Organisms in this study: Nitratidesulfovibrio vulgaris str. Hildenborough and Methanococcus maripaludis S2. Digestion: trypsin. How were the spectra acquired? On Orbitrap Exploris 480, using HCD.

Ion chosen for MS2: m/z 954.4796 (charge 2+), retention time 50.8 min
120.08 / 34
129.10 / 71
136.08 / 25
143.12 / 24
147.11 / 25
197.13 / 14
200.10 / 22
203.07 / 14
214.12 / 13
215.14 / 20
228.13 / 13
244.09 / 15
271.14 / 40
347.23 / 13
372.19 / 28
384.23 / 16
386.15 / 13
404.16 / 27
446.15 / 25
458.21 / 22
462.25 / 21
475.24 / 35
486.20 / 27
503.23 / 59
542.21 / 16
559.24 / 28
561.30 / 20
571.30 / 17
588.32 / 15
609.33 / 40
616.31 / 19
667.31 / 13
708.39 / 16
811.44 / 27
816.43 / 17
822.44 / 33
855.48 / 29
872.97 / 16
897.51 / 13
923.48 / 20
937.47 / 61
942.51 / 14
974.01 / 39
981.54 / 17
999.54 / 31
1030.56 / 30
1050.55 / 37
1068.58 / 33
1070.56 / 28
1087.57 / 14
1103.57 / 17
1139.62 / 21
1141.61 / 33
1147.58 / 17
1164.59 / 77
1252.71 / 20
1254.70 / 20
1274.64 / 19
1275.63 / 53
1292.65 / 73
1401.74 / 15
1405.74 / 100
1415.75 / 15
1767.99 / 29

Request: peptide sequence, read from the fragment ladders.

With a charge of 2+, the precursor at m/z 954.4796 amounts to 1906.945 Da as a neutral molecule.

y series, C-terminal end first, starting from the mass of water plus a proton (19.018):
y1 147.11: +128.09 = K
y3 347.23: +200.12 = a gap, perhaps L/I + S, or T + V
y4 462.25: +115.02 = D
y5 609.33: +147.08 = F
y6 708.39: +99.06 = V
y7 822.44: +114.05 = N
y8 937.47: +115.03 = D
y9 1050.55: +113.08 = L/I
y10 1164.59: +114.04 = N
y11 1292.65: +128.06 = Q
y12 1405.74: +113.09 = L/I
How far from the last y ion to MH+? 502.21 = an unread stretch

b ladder, starting at 1.007 for a proton, read from the N-terminus:
b? 404.16: +403.15 = an unread stretch
b? 503.23: +99.07 = V
b? 616.31: +113.08 = L/I

Partial sequence: {403.15}VLQNLDNVFD{200.12}K. Each L may be isoleucine.

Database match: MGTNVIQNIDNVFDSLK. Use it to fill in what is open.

The gap of 403.15 is MGTN, calculated 403.153.
The gap of 200.12 is SL, calculated 200.116.
Calculated mass 1906.946 Da; observed 1906.945 Da.

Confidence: very strong
Peaks accounted for: 147.11 [y(1)] | 347.23 [y(3)] | 462.25 [y(4)] | 609.33 [y(5)] | 708.39 [y(6)] | 822.44 [y(7)] | 937.47 [y(8)] | 1050.55 [y(9)] | 1164.59 [y(10)] | 1292.65 [y(11)] | 1405.74 [y(12)] | 404.16 [b(4)] | 503.23 [b(5)] | 616.31 [b(6)] | 129.10 [y(1)-H2O] | 1147.58 [y(10)-NH3] | 1274.64 [y(11)-H2O] | 1275.63 [y(11)-NH3] | 386.15 [b(4)-H2O] | 486.20 [b(5)-NH3] | 475.24 [a(5)] | 588.32 [a(6)] | 203.07 [int DS] | 214.12 [int NV] | 228.13 [int NI] | 372.19 [int GTNV] | 120.08 [imm F]